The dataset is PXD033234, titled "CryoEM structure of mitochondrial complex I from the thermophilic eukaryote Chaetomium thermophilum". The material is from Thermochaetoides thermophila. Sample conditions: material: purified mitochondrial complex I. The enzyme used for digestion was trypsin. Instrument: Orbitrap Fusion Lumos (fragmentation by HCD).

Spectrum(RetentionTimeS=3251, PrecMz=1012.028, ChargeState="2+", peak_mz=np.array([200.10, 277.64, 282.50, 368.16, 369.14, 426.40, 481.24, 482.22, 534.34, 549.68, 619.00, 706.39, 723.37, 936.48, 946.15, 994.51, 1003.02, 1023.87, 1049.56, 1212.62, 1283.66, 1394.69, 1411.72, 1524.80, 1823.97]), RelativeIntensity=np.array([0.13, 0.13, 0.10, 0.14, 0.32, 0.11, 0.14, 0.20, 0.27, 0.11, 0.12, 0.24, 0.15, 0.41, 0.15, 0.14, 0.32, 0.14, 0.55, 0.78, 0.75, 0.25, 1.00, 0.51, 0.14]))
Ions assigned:
200.10: b2
368.16: b4-H2O
369.14: b4-NH3
481.24: b5-H2O
482.22: b5-NH3
534.34: y4
706.39: y6
723.37: b7-NH3
936.48: y8
1003.02: parent-H2O 2+
1049.56: y9
1212.62: y10
1283.66: y11
1394.69: y12-NH3
1411.72: y12
1524.80: y13
1823.97: y16
Proposed sequence: QAADLLQAYLTEGDFVLR
Match confidence: 0.99
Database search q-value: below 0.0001; Protein match: Dynein heavy chain, cytoplasmic (CTHT_0038920, G0S3U5); Precursor neutral mass: 2022.041 Da; Residues the ladder does not order: Q1-A2, A3-L5, T11-E12, G13-D14, F15-R18